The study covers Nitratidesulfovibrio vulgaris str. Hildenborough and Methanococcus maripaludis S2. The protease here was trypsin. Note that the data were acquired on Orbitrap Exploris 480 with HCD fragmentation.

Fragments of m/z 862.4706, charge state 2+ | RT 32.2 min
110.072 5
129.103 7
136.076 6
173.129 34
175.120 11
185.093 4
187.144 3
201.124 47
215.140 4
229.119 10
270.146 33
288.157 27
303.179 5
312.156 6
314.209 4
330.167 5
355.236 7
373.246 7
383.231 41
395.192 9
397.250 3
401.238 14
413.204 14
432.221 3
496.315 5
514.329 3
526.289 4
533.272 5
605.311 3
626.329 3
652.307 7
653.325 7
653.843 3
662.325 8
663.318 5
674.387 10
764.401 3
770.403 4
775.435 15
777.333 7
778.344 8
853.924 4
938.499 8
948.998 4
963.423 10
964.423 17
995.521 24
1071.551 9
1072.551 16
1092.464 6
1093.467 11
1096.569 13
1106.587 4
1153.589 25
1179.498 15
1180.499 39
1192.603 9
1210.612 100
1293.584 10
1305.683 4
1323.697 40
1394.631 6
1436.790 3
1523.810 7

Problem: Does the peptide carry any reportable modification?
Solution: No.

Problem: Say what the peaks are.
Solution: imm. Y 136.076; a(2)+ 173.129; y(1)+ 175.120; b(2)+ 201.124; b(3)-H2O+ 270.146; b(3)+ 288.157; internal SII 314.209; a(4)+ 373.246; b(4)-H2O+ 383.231; b(4)+ 401.238; b(5)-H2O+ 496.315; b(5)+ 514.329; y(13)-NH3++ 653.843; y(6)+ 674.387; y(7)+ 775.435; y(8)+ 938.499; y(9)+ 995.521; y(10)+ 1096.569; y(11)+ 1153.589; y(12)-H2O+ 1192.603; y(12)+ 1210.612; y(13)-H2O+ 1305.683; y(13)+ 1323.697; y(14)+ 1436.790; y(15)+ 1523.810

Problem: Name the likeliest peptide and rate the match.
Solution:
1. TVSIIGGTGYTGSELLR (0.99)
Looks chimeric with: DLTTLSEWDETEQR, charge 2, m/z 861.90; its peaks: b(2)+ 229.119; y(2)+ 303.179; b(3)+ 330.167; y(3)+ 432.221; y(4)+ 533.272; y(7)+ 963.423; y(8)+ 1092.464; y(9)+ 1179.498